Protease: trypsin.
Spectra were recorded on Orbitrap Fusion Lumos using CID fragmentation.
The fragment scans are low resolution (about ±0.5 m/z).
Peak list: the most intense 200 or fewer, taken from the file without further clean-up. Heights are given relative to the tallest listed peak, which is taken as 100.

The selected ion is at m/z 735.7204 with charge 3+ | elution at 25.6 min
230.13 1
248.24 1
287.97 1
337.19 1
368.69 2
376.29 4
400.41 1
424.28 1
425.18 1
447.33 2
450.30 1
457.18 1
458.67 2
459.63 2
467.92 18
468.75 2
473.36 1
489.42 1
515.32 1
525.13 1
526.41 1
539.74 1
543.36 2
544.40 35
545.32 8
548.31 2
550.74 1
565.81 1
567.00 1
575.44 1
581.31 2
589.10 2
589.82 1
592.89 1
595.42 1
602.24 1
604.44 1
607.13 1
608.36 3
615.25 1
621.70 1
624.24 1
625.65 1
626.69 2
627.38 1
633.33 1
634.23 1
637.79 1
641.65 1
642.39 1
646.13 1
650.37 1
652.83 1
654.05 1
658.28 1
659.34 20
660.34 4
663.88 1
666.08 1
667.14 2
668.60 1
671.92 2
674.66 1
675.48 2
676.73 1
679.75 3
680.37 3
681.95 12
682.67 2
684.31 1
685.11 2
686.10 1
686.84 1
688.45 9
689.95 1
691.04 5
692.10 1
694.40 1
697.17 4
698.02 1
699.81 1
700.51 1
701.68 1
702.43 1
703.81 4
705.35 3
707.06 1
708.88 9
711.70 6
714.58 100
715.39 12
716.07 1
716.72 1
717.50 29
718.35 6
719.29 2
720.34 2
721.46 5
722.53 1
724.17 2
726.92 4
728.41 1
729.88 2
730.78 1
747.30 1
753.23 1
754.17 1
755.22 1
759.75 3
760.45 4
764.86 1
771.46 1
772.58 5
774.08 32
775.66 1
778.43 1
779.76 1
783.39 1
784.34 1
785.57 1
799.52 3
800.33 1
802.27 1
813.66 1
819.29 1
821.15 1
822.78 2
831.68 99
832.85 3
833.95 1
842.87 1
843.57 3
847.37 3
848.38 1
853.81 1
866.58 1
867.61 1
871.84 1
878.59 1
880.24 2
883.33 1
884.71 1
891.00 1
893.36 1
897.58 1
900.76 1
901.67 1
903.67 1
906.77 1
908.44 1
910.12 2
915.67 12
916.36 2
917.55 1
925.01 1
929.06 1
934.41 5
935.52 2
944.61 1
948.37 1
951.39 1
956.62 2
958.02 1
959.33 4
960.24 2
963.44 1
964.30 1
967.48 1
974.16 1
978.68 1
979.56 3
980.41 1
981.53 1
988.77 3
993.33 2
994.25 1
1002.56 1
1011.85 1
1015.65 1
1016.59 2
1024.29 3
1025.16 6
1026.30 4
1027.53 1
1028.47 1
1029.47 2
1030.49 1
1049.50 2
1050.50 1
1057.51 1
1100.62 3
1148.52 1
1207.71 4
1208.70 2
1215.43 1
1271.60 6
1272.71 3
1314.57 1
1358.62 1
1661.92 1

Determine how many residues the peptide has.
Residues: 15.

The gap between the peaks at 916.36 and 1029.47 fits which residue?
Observed difference: 113.11. Matching residue: leucine or isoleucine (L/I). Residue mass: 113.08.

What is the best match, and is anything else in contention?
[TMT6plex]-QHEEYIADM[Oxidation]ALDPAK[TMT6plex]
Assignment confidence: near certain

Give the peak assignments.
- y1, 376.29
- y3, 544.40
- y3 13C, 545.32
- b8(2+), 608.36
- y4, 659.34
- y4 13C, 660.34
- b9(2+), 681.95
- b10(2+), 717.50
- y11(2+), 726.92
- precursor-H2O(3+), 729.88
- y5, 772.58
- b11(2+), 774.08
- b12(2+), 831.68
- y6, 843.57
- b13(2+), 880.24
- b14(2+) or y14-H2O(2+), 915.67
- b5, 916.36
- b5 13C, 917.55
- b6, 1029.47
- b6 13C, 1030.49
- b7, 1100.62

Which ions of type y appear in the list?
y1, y3, y4, y5, y6 and y11.

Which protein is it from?
WD repeat-containing protein 55 (WDR55, Q9H6Y2), residues 166 to 180.

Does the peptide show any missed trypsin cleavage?
Zero.